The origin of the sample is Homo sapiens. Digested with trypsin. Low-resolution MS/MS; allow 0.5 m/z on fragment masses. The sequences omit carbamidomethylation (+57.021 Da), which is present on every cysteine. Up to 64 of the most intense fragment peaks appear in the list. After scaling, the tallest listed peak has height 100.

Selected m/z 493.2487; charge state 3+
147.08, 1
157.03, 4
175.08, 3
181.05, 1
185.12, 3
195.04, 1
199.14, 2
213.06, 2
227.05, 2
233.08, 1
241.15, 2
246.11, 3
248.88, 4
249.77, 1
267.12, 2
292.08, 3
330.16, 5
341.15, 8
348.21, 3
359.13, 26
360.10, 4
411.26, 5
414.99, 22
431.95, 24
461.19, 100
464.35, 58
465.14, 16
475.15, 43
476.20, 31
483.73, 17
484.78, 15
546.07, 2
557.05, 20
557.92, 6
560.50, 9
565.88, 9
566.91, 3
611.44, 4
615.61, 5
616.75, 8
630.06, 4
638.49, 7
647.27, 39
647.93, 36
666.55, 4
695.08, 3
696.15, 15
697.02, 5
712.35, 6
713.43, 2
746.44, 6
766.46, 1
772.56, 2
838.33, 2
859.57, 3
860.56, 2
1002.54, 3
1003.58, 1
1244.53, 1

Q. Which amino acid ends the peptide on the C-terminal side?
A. Lysine, symbol K.

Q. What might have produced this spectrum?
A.
  SPYQE[+14.0157]FTDHLVK - 90%

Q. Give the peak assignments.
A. y1 (147.08), a2 (157.03), b2 (185.12), y2 (246.11), y4++ (248.88), b3-H2O (330.16), y3-H2O (341.15), b3 (348.21), y3 (359.13), y3 isotope (360.10), y10+++ (431.95), y11+++ (464.35), y9-H2O++ (557.05), b9++ (560.50), y9++ (565.88), y5 (611.44), b10++ (616.75), y10++ (647.27), b11++ (666.55), y11++ (696.15), y6 (712.35), y6 isotope (713.43), y7 (859.57), y8 (1002.54), y8 isotope (1003.58)

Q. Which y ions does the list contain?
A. y1, y2, y3, y4, y5, y6, y7, y8, y9, y10 and y11.